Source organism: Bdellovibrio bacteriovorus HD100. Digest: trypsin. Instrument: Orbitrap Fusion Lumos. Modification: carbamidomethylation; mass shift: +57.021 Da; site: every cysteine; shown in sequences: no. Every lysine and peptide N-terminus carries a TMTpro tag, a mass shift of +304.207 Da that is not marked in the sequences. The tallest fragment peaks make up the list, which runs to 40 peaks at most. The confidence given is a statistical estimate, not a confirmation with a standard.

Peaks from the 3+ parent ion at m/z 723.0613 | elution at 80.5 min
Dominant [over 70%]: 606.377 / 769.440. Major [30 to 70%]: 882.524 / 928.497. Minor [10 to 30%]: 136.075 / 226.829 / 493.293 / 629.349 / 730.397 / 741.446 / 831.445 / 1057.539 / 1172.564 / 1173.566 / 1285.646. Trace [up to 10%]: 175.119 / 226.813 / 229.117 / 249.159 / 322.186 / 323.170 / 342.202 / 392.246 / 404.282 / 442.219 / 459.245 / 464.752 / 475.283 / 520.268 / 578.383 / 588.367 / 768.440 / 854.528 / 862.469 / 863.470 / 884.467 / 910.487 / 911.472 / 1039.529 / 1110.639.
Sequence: STLYILDEPTTGLHFR, probability 99%
Molecular formula: C93[13C]7H156N22[15N]2O29
Precursor mass error: -1.1 ppm
Explained intensity: 91%
Cleavages seen: 14 of 15
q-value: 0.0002
Protein: UvrABC system protein A (uvrA, Q6MRC9)
Protein's organism: Bdellovibrio bacteriovorus
Measured neutral mass: 2166.162 Da
Residues the ladder does not order: G12-L13
Annotation:
y1: 175.119
y2: 322.186
y3: 459.245
y5: 629.349
y6: 730.397
y7: 831.445
y8: 928.497
y8^2+: 464.752
y9: 1057.539
y10: 1172.564
y11: 1285.646
b1: 392.246
b2: 493.293
b3: 606.377
b4: 769.440
b5: 882.524
b7: 1110.639
y3-NH3: 442.219
y8-H2O: 910.487
y8-NH3: 911.472
y9-H2O: 1039.529
y9-H2O^2+: 520.268
b2-H2O: 475.283
b3-H2O: 588.367
a3: 578.383
a4: 741.446
a5: 854.528
int(LD): 229.117
int(ILD): 342.202
Imm-Y: 136.075
y10 M+1: 1173.566